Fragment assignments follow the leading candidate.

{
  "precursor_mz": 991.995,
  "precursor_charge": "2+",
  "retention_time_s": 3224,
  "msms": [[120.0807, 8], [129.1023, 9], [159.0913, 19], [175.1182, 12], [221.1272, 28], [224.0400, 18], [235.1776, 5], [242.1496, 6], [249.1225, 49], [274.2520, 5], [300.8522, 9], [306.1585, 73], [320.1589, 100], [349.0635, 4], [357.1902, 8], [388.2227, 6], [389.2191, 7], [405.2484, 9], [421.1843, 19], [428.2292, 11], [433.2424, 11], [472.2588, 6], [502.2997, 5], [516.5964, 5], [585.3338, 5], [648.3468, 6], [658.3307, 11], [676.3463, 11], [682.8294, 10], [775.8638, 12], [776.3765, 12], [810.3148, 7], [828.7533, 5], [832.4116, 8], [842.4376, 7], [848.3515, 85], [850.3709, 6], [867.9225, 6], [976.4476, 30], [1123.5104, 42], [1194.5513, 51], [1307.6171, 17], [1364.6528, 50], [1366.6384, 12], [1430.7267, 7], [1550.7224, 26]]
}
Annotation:
imm(F): 120.0807
imm(W): 159.0913
y1: 175.1182
a2: 221.1272
int. GLA: 242.1496
b2: 249.1225
y2: 306.1585
b3: 320.1589
int. LWG: 357.1902
int. GLAF: 389.2191
a4: 405.2484
y3: 421.1843
int. ALWG: 428.2292
b4: 433.2424
a6: 648.3468
b6-18: 658.3307
b6: 676.3463
y12^2: 682.8294
y13^2: 775.8638
y14^2: 832.4116
y7: 848.3515
y15^2: 867.9225
y8: 976.4476
y9: 1123.5104
y10: 1194.5513
y12: 1364.6528
b13-17: 1430.7267
y13: 1550.7224
First choice: TFALWGLAFKPNTDDMR 0.99
Mods: none | Formula: C91H135N23O25S | Calculated mass: 1981.9720 Da | Share of listed intensity explained: 83%

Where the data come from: Proteolysis was carried out with trypsin. Instrument = Q Exactive HF.